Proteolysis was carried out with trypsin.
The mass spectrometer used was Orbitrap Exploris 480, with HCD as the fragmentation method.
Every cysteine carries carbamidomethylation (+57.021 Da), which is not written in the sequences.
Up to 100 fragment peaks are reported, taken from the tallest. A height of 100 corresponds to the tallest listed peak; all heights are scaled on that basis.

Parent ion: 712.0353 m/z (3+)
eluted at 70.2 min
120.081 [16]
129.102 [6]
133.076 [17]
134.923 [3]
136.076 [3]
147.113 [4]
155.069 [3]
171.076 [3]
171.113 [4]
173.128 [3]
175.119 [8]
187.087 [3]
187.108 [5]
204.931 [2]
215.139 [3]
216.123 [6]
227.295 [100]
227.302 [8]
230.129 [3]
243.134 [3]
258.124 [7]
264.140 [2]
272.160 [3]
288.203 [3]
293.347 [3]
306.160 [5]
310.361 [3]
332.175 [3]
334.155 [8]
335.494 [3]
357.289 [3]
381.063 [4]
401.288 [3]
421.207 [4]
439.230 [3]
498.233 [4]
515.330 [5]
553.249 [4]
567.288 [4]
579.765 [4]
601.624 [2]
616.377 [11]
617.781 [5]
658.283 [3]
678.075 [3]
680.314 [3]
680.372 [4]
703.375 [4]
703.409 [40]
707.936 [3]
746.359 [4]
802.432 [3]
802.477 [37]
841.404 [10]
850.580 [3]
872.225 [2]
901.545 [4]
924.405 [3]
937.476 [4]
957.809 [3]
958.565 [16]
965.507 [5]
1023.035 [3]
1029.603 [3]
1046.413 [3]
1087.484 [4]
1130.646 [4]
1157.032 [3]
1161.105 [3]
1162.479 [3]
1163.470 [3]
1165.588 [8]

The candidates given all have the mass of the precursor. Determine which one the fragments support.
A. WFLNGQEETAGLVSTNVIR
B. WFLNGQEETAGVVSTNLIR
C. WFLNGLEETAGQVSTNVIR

Option B: WFLNGQEETAGVVSTNLIR.

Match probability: 0.99
What each peak is:
- y6, 703.409
- y7, 802.477
- y9, 958.565
- immonium F, 120.081
- y5, 616.377
- y1, 175.119
- b2, 334.155
- y18-H2O²⁺, 965.507
- y4, 515.330
- a2, 306.160
- b6, 746.359
- b9-H2O, 1087.484
- y8, 901.545
- y11, 1130.646
- y2, 288.203
- y10, 1029.603
- y3, 401.288